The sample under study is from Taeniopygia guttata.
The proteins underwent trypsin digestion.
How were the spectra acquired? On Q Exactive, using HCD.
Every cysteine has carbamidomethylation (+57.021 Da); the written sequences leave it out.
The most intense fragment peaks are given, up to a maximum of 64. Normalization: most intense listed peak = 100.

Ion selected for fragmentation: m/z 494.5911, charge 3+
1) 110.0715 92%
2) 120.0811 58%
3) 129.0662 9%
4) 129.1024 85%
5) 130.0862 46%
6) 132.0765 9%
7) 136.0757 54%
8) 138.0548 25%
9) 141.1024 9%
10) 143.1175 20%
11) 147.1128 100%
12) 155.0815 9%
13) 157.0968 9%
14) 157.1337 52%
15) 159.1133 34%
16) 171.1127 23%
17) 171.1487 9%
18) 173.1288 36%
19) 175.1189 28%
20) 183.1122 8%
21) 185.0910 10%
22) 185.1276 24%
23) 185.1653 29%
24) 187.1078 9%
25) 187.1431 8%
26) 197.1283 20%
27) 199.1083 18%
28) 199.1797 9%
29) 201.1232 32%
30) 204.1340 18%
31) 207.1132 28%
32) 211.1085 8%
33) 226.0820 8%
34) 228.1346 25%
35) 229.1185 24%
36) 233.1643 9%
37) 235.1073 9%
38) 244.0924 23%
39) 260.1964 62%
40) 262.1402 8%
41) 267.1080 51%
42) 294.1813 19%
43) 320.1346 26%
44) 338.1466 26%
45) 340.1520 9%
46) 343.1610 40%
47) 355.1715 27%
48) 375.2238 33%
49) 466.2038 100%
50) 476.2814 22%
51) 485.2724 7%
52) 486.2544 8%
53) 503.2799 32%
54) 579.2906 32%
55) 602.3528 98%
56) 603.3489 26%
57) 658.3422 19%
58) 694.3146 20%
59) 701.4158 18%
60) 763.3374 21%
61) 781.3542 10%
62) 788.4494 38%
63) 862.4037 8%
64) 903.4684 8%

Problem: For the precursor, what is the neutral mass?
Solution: In daltons, 1480.751, from (m/z − 1.00728) × 3.

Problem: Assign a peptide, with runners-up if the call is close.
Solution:
* HEAQLDSVVQDLK: firm, 99%

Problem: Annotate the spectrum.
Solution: 110.07: immonium H; 129.10: y1-H2O; 130.09: y1-NH3; 147.11: y1; 159.11: internal SV-CO; 187.11: internal SV; 201.12: internal LD-CO; 228.13: internal VQ; 229.12: internal LD; 244.09: internal QD; 260.20: y2; 267.11: b2; 320.13: b3-H2O; 338.15: b3; 343.16: internal VQD; 375.22: y3; 466.20: b4; 485.27: y4-H2O; 486.25: y4-NH3; 503.28: y4; 579.29: b5; 602.35: y5; 694.31: b6; 701.42: y6; 763.34: b7-H2O; 781.35: b7; 788.45: y7; 862.40: b8-H2O; 903.47: y8

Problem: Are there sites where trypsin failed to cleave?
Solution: No site was missed.